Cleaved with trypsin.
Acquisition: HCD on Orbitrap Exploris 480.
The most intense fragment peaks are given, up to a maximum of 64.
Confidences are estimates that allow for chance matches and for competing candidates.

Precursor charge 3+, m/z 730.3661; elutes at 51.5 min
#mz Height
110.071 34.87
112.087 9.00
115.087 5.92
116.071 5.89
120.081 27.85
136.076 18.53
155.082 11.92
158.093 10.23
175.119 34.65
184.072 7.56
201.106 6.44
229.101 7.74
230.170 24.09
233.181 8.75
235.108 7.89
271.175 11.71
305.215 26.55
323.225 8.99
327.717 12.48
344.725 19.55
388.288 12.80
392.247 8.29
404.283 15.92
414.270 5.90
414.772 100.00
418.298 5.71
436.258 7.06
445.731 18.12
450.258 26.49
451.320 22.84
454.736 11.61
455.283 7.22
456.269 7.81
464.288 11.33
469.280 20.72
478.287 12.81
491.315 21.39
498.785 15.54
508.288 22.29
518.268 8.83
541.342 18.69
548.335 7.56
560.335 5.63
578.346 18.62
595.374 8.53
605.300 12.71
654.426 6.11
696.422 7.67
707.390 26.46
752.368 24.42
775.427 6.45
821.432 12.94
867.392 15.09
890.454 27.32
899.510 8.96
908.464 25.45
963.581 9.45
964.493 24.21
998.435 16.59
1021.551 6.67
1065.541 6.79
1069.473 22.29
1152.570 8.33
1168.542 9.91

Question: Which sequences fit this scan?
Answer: {"[TMTpro]-SVSENSLVAMDFSGQTGR": "99%"}

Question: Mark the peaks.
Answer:
175.12 → y1+
518.27 → y5+
605.30 → y6+
752.37 → y7+
867.39 → y8+
998.44 → y9+
1069.47 → y10+
1168.54 → y11+
392.25 → b1+
491.32 → b2+
578.35 → b3+
707.39 → b4+
821.43 → b5+
908.46 → b6+
1021.55 → b7+
158.09 → y1-NH3+
560.34 → b3-H2O+
890.45 → b6-H2O+
112.09 → immonium R-NH3
120.08 → immonium F
305.22 → tag ion

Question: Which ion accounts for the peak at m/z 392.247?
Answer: That's b1+ at m/z 392.247, in other words the first residue (S), charge 1+.

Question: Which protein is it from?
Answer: Growth factor receptor-bound protein 10 (GRB10, Q13322), residues 426 to 443.